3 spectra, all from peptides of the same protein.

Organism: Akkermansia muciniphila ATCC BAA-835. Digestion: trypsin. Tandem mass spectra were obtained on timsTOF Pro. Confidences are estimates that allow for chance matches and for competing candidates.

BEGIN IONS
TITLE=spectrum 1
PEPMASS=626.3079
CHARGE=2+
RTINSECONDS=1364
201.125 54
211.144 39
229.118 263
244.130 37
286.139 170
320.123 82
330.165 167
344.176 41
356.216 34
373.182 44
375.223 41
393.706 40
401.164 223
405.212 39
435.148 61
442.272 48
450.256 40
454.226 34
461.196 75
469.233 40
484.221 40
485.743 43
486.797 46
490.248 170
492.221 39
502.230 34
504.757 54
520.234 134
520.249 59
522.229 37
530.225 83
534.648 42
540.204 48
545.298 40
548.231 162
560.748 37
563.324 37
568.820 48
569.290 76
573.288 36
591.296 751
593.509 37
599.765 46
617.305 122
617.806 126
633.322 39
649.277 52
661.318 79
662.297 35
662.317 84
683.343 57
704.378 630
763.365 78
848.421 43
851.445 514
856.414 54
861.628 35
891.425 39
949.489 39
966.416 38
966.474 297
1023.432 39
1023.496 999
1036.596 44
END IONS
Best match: DLGDFITDLDK 0.99
Peaks accounted for:
a2 201.125
b2 229.118
y2-H2O 244.130
b3 286.139
int(GDF) 320.123
int(ITD) 330.165
y6-NH3^2+ 344.176
y3 375.223
b4 401.164
y4 490.248
b5-H2O 530.225
b5 548.231
y5-H2O 573.288
y5 591.296
precursor-H2O^2+ 617.305
precursor-H2O^2+ M+1 617.806
a6 633.322
b6 661.318
y6 704.378
y7 851.445
y8 966.474
y9 1023.496

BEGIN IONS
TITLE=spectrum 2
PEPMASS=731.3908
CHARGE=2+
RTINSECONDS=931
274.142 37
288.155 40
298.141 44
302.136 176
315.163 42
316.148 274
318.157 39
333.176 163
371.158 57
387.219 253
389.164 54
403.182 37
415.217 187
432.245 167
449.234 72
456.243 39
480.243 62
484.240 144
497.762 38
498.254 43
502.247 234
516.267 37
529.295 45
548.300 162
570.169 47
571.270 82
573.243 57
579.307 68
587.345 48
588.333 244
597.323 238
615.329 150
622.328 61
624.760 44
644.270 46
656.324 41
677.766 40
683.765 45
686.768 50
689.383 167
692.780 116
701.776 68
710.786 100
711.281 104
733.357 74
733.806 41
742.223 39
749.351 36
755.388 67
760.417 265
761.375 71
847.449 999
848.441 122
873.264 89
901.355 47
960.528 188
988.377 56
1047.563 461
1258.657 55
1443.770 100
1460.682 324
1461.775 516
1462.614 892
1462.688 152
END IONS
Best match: ISDVSISATGVVEGK 0.99
Peaks accounted for:
a3 288.155
b3-H2O 298.141
int(SDV) 302.136
y3-H2O 315.163
b3 316.148
y3 333.176
a4 387.219
int(SDVS) 389.164
b4 415.217
y4 432.245
b5-H2O 484.240
b5 502.247
y6 588.333
b6-H2O 597.323
b6 615.329
y13-H2O^2+ 622.328
y7 689.383
b8-H2O 755.388
y8 760.417
y9 847.449
y10 960.528
y11 1047.563
b13 1258.657
precursor 1461.775

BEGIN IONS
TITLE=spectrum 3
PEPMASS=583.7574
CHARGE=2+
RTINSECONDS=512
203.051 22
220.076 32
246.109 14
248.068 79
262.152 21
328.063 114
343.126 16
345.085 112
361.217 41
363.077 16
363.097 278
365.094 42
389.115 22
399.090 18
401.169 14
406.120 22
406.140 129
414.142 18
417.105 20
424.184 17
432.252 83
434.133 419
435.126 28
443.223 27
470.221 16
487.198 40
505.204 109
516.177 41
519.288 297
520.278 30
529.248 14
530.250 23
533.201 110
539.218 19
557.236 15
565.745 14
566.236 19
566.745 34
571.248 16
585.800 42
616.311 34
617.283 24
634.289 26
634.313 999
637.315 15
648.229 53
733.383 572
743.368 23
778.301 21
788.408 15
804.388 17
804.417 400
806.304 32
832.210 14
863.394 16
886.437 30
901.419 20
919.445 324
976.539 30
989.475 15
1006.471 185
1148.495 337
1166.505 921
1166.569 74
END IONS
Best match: C(+57.02)SDAVDSAVSR 0.99
Peaks accounted for:
a2 220.076
b2 248.068
y2 262.152
b3-H2O 345.085
y3 361.217
b3 363.097
a4 406.140
y4 432.252
b4 434.133
a5 505.204
y5 519.288
b5 533.201
y6-H2O 616.311
y6-NH3 617.283
y6 634.313
b6 648.229
y7 733.383
a8 778.301
y8 804.417
b8 806.304
y9 919.445
y10 1006.471
precursor 1166.505

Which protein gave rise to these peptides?
Serine/threonine protein kinase (Amuc_0196, B2UM91).

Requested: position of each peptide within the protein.
CSDAVDSAVSR (224-234), DLGDFITDLDK (246-256), ISDVSISATGVVEGK (420-434).

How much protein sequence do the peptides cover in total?
Residues covered: 37; residues in the protein: 547; coverage: 7%.